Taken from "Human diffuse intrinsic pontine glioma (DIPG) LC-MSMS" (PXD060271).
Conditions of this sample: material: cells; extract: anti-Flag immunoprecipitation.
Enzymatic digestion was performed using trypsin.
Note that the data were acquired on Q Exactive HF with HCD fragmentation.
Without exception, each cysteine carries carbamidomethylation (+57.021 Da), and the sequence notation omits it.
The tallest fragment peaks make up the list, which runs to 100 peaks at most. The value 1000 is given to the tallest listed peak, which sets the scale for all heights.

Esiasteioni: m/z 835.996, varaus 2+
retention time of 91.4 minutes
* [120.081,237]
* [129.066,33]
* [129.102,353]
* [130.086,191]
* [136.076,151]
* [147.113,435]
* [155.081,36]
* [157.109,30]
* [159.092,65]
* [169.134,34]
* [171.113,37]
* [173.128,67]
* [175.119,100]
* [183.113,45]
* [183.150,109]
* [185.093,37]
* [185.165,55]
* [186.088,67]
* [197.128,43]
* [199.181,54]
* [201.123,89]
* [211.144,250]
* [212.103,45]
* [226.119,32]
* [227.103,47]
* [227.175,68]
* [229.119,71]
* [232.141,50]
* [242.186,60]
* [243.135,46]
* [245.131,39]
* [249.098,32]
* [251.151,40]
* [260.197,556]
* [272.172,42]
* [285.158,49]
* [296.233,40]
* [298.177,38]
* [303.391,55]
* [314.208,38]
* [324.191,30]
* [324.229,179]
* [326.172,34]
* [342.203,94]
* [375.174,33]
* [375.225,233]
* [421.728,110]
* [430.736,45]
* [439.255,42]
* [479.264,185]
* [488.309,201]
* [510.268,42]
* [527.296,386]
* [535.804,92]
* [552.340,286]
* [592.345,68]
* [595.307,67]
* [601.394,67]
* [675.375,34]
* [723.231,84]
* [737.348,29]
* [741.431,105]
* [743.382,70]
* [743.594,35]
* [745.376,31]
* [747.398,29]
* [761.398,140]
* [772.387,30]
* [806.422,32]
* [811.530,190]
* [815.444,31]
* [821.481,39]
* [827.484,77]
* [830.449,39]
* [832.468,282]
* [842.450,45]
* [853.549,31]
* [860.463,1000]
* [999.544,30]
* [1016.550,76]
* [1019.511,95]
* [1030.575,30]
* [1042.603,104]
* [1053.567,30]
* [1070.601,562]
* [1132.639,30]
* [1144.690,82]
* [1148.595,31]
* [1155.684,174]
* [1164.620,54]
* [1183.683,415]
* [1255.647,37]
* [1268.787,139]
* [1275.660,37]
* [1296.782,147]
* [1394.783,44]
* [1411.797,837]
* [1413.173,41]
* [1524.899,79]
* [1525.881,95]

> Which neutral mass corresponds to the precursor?
It comes to 1669.977 Da, via (m/z − 1.00728) × 2.

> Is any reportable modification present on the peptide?
Modifications to report: none.

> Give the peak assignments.
Imm-F at 120.081 | y1-H2O+ at 129.102 | y1-NH3+ at 130.086 | y1+ at 147.113 | int VP-CO at 169.134 | int PL-CO at 183.150 | int VP at 197.128 | int LI-CO at 199.181 | int ID-CO at 201.123 | int PL at 211.144 | int LI at 227.175 | int ID at 229.119 | y2-H2O+ at 242.186 | y2+ at 260.197 | int PLI at 324.229 | int IID at 342.203 | y3+ at 375.225 | b8-H2O++ at 421.728 | b8++ at 430.736 | b9++ at 479.264 | y4+ at 488.309 | b5-NH3+ at 510.268 | b5+ at 527.296 | b10++ at 535.804 | int PLIID at 552.340 | b11++ at 592.345 | y5+ at 601.394 | b7-H2O+ at 743.382 | b7+ at 761.398 | y7+ at 811.530 | precursor-NH3++ at 827.484 | a8+ at 832.468 | b8-H2O+ at 842.450 | b8+ at 860.463 | a10+ at 1042.603 | b10-NH3+ at 1053.567 | b10+ at 1070.601 | y10+ at 1144.690 | a11+ at 1155.684 | b11+ at 1183.683 | b12+ at 1296.782 | b13-NH3+ at 1394.783 | b13+ at 1411.797 | b14+ at 1524.899

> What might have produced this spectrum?
RLAADFSVPLIIDIK
Confidence in the match: 0.99